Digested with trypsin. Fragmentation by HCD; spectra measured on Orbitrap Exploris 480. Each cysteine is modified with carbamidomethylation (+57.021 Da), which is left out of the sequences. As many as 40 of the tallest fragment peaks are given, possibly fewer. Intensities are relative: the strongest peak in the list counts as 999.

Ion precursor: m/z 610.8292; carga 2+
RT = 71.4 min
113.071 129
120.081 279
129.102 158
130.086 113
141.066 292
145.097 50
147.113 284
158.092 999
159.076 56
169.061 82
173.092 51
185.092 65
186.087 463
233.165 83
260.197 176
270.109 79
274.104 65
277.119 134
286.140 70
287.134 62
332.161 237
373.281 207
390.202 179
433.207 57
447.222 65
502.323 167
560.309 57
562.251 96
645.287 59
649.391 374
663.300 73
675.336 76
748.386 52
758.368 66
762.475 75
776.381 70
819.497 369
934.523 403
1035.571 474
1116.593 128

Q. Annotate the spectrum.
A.
  120.081 imm F
  129.102 y1-H2O
  130.086 y1-NH3
  145.097 AT-CO internal
  147.113 y1
  158.092 a2
  169.061 b2-NH3
  173.092 AT internal
  186.087 b2
  260.197 y2
  270.109 b3-NH3
  274.104 TDG internal
  277.119 FE internal
  286.140 DGL internal
  287.134 b3
  373.281 y3
  390.202 LFE internal
  433.207 DGLF internal
  447.222 GLFE internal
  502.323 y4
  649.391 y5
  762.475 y6
  819.497 y7
  934.523 y8
  1035.571 y9

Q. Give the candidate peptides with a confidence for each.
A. {"NATDGLFELLK": 0.99}

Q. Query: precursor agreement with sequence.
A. Using the theoretical m/z of 610.8297, one obtains an error of -0.8 ppm.